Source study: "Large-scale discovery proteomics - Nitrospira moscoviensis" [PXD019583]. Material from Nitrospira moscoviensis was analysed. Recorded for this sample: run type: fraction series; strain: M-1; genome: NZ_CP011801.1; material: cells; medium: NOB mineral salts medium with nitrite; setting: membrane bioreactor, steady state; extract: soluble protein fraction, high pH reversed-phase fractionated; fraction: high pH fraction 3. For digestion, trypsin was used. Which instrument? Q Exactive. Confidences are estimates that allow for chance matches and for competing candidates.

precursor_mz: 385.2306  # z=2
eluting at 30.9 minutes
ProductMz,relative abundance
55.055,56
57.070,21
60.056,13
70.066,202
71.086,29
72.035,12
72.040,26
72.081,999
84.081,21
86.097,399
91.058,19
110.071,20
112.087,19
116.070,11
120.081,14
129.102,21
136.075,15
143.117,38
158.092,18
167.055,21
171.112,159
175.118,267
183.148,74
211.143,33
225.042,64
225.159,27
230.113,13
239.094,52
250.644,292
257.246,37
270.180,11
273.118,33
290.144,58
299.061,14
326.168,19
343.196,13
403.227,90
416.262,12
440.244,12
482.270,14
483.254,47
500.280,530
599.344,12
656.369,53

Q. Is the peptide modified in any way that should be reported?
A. None to report.

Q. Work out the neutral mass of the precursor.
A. Computed: 768.447 Da. Method: (m/z − 1.00728) × 2.

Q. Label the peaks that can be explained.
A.
175.12 y1
290.14 y2
403.23 y3
500.28 y4
250.64 y4++
599.34 y5
656.37 y6
171.11 b2
270.18 b3
158.09 y1-NH3
273.12 y2-NH3
482.27 y4-H2O
483.25 y4-NH3
143.12 a2
183.15 int PI-CO
211.14 int PI
326.17 int PID
70.07 Imm-P
72.08 Imm-V
86.10 Imm-L/I
112.09 Imm-R-NH3

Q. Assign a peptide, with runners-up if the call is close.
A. LGVPIDR
Match confidence: 99%